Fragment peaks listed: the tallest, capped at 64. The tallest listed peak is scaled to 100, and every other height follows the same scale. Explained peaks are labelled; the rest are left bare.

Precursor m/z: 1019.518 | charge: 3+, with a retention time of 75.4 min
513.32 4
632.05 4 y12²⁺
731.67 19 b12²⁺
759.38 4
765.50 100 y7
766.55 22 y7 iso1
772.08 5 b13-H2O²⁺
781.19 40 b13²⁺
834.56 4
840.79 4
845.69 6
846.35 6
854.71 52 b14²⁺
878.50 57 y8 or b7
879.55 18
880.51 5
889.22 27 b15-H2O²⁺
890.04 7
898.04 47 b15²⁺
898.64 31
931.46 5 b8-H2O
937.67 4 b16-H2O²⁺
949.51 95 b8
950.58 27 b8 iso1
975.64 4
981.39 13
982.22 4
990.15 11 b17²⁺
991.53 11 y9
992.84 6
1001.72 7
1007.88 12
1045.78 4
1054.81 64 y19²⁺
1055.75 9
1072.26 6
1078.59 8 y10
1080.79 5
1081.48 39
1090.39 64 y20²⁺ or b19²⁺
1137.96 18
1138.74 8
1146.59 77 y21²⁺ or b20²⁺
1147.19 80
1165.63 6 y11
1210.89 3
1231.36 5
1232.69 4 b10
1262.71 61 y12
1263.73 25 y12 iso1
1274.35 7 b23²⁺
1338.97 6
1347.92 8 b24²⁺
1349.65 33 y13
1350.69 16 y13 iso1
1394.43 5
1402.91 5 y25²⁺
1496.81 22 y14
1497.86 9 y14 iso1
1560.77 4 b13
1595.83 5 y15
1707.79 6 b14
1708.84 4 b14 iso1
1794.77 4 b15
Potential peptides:
* DHQRVELAPWNDVFSPSSILPASFTSR: 99%
PTMs: none
Formula: C137H206N38O42
Calculated monoisotopic mass: 3055.5152 Da
Bond coverage: 13 of 26
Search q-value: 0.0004
Protein match: Alpha-crystallin B chain (CGI_10012084, K1PS84)
Location: 36-62
Organism: Magallana gigas
Measured neutral mass: 3055.532 Da
Order not fixed by the main ion series: D1-H2, Q3-A8, P9-W10, N11-D12, P21-S23, T25-R27

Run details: The sample was sourced from Magallana gigas. Experimental condition: material: gill mitochondria. Digestion was done with trypsin. Precursors were fragmented using CID. The fragment scans are low resolution (about ±0.5 m/z).